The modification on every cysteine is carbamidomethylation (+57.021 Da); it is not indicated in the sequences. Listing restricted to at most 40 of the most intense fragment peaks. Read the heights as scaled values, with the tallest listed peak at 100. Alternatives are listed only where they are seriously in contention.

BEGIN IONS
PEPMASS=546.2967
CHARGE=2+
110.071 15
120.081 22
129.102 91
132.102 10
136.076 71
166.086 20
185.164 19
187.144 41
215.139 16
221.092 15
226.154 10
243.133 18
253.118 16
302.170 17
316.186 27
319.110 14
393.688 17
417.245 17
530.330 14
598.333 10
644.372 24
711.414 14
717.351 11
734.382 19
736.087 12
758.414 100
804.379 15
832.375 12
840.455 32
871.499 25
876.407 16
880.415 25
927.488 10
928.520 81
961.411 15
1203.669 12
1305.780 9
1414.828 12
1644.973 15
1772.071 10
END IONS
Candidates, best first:
- YGINNIREL, probability 99%
Modifications: none
Calculated mass: 1090.5771 Da
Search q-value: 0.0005
Source protein: Phenylalanine--tRNA ligase alpha subunit (FARSA, Q9Y285)
Location: 469-477
Observed mass: 1090.579 Da
Marked peaks: 132.102 -> y1, 136.076 -> imm(Y), 221.092 -> b2, 243.133 -> y2-H2O, 417.245 -> y3, 530.330 -> y4, 644.372 -> y5, 758.414 -> y6, 871.499 -> y7, 928.520 -> y8

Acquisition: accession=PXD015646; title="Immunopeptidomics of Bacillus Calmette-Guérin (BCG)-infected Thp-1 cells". Recorded for this sample: organism: Homo sapiens infected with Mycobacterium bovis BCG; strain: THP-1; material: macrophage-like cells (PMA-differentiated); treatment: infection with BCG-GFP; extract: HLA class I-bound peptides (W6/32 immunoprecipitation); fraction: pooled even HPLC fractions. Enzyme: none (no digestion step). Instrument used: Orbitrap Fusion Lumos.